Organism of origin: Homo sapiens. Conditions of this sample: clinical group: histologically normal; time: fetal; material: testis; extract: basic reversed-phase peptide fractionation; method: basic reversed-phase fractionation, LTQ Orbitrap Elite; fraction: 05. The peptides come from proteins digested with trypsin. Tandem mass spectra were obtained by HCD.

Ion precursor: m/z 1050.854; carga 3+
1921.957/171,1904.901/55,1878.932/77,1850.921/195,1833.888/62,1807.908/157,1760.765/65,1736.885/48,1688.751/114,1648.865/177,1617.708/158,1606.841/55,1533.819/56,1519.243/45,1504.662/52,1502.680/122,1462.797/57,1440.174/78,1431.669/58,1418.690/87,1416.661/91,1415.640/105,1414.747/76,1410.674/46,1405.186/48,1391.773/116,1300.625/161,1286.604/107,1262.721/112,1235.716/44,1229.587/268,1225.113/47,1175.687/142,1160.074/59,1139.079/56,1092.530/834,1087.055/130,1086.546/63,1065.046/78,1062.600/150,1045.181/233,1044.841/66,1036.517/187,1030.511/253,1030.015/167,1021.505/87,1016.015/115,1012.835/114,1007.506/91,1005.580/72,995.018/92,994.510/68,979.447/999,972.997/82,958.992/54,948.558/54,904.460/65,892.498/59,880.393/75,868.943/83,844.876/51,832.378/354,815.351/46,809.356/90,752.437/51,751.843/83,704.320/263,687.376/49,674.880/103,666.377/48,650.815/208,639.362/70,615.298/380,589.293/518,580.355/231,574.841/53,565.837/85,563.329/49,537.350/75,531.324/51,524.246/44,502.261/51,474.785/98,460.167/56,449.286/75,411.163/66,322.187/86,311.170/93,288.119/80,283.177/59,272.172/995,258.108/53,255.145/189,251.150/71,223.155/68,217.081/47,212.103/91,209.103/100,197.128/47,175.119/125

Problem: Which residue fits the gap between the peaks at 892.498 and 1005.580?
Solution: That is a gap of 113.082, so it matches leucine or isoleucine (L/I) (residue mass 113.084).

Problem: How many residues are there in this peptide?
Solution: 30 amino acid residues.

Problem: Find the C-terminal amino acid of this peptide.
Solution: Arginine, i.e. R.

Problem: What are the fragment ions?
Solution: 175.119 y1 +R, 272.172 y2 +P, 502.261 y4 +TE, 589.293 y5 +S, 704.320 y6 +D, 832.378 y7 +Q, 979.447 y8 +F, 1092.530 y9 +L, 1229.587 y10 +H, 615.298 y10++, 1300.625 y11 +A, 650.815 y11++, 1415.640 y12 +D, 1502.680 y13 +S, 751.843 y13++, 1617.708 y14 +D, 809.356 y14++, 1688.751 y15 +A, 844.876 y15++, 880.393 y16++ +A, 1012.835 y29+++, 212.103 b2 +[Carbamyl]-AP, 311.170 b3 +V, 580.355 b5 +IR, 892.498 b9, 1005.580 b10 +L, 1062.600 b11 +G, 1175.687 b12 +L, 1262.721 b13 +S, 1391.773 b14 +E, 1462.797 b15 +A, 1648.865 b17 +AD, 1850.921 b19 +SD, 1921.957 b20 +A, 1030.015 b21++ +H, 1086.546 b22++ +L, 255.145 y2-NH3, 815.351 y7-NH3, 563.329 b5-NH3, 687.376 b14-H2O++, 1833.888 b19-NH3, 1021.505 b21-NH3++, 1431.669 b28-NH3++, 283.177 a3, 1044.841 precursor-H2O+++, 1045.181 precursor-NH3+++, 197.128 internal PV, 209.103 internal AH, 217.081 internal SE, 223.155 internal HL-CO, 251.150 internal HL, 258.108 internal AAD, 288.119 internal SEA, 322.187 internal AHL, 411.163 internal SDAH, 1030.511 b21++ M+1, 1087.055 b22++ M+1

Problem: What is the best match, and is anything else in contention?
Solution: [Carbamyl]-APVIRPGGTLGLSEAADSDAHLFQDSTEPR
Conf.: confident